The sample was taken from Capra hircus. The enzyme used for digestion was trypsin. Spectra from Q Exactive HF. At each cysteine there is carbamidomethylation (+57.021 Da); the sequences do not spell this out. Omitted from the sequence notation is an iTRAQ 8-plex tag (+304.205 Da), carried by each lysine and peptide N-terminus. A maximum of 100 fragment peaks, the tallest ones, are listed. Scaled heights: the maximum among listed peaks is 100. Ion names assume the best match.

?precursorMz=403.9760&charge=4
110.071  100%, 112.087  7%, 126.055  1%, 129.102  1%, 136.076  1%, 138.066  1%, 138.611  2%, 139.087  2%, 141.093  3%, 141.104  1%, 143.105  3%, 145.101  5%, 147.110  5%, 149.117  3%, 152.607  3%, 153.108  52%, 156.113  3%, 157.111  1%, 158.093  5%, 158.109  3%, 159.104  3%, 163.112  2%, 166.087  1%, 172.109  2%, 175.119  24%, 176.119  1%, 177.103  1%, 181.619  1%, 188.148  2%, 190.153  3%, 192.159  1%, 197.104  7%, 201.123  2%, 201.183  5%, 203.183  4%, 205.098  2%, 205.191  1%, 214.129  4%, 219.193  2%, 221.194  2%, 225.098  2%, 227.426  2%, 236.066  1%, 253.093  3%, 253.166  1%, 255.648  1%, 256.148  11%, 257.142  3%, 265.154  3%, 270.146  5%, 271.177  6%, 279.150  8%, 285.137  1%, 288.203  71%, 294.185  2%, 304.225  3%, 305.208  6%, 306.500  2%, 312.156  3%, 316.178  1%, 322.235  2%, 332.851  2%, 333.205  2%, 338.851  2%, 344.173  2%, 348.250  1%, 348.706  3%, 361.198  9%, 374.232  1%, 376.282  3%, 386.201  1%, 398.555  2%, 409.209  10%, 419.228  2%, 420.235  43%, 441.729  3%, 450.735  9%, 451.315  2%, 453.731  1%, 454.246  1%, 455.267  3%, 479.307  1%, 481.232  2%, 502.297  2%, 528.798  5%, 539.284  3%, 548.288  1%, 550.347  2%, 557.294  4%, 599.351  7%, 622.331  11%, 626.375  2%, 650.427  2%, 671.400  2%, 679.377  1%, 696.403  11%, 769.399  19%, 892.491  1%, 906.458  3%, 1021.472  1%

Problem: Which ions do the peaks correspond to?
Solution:
- 175.119: y1
- 288.203: y2
- 502.297: y4
- 599.351: y5
- 696.403: y6
- 348.706: y6++
- 455.267: y8++
- 528.798: y9++
- 398.555: y10+++
- 420.235: b1
- 557.294: b2
- 279.150: b2++
- 306.500: b5+++
- 338.851: b6+++
- 158.093: y1-NH3
- 271.177: y2-NH3
- 386.201: y3-NH3
- 679.377: y6-NH3
- 892.491: y8-NH3
- 539.284: b2-H2O
- 270.146: b2-H2O++
- 450.735: b5-NH3++
- 177.103: internal-FG-CO
- 205.098: internal-FG
- 214.129: internal-GR
- 312.156: internal-PVD
- 361.198: internal-FGR
- 409.209: internal-PPVD
- 110.071: immonium H
- 112.087: immonium R-NH3

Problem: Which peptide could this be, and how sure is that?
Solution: DHFGRPPVDIR
Reliability: almost certain

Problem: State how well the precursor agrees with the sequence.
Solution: The calculated m/z equals 403.9770; accordingly, the error equals -2.4 ppm.

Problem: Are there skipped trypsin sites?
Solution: It has none.